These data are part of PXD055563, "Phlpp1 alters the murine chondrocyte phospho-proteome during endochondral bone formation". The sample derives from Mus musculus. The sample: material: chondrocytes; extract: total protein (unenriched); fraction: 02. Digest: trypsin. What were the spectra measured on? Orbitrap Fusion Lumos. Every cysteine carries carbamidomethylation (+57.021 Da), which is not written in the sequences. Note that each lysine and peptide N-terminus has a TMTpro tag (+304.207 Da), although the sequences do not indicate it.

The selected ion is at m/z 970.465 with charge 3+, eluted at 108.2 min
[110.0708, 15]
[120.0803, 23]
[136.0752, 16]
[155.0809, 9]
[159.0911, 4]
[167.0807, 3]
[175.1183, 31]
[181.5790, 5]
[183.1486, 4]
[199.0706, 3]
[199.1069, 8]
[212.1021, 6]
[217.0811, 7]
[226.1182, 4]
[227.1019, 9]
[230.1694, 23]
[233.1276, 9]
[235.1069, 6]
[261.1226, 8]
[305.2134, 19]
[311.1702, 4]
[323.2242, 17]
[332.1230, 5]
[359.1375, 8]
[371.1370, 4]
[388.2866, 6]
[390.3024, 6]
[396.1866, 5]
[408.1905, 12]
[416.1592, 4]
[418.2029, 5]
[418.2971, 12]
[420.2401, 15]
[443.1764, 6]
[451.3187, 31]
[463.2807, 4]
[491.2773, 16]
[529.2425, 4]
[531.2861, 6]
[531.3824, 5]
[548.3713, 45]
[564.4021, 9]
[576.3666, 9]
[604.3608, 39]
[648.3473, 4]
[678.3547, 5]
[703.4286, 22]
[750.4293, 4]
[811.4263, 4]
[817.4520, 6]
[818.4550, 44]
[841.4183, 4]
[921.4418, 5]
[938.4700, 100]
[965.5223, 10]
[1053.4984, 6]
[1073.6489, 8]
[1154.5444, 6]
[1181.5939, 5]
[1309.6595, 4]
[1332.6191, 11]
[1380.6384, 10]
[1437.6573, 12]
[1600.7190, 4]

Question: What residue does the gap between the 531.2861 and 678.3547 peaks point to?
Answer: The observed gap, 147.0686, agrees with the residue mass of phenylalanine (F), 147.0684.

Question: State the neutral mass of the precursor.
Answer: The value is 2908.373 Da, the product of (m/z − 1.00728) and 3.

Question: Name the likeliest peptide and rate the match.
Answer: DALVDFSEQYGPETDPYFIQDR (very strong, 99%)

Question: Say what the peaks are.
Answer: y(7) (938.47) | b(5) (818.46) | b(3) (604.36) | y(1) (175.12) | Imm-F (120.08) | b(4) (703.43) | cleaved tag (305.21) | Imm-Y (136.08) | b(2) (491.28) | b(1) (420.24) | internal PYF (408.19) | y(12) (1437.66) | y(11) (1380.64) | b(6) (965.52) | internal GP (155.08) | internal PE (227.10) | internal PY-CO (233.13) | a(3) (576.37) | internal PE-CO (199.11) | internal PY (261.12) | internal SE (217.08) | y(4) (531.29) | y(9) (1154.54) | internal PETD (443.18) | internal FS (235.11) | y(8) (1053.50) | y(3) (418.20) | b(8) (1181.59) | y(5) (678.35) | y(7)-NH3 (921.44) | b(9) (1309.66) | y(13) (1600.72) | y(6) (841.42) | a(2) (463.28) | internal SE-H2O (199.07)

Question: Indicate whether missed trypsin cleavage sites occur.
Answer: Missed sites: 0.

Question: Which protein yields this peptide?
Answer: Latent-transforming growth factor beta-binding protein 1 (Ltbp1, Q8CG19), residues 1582 to 1603.

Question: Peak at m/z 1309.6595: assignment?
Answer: Assignment for m/z 1309.6595: b(9), i.e. the first 9 residues (DALVDFSEQ), charge 1+.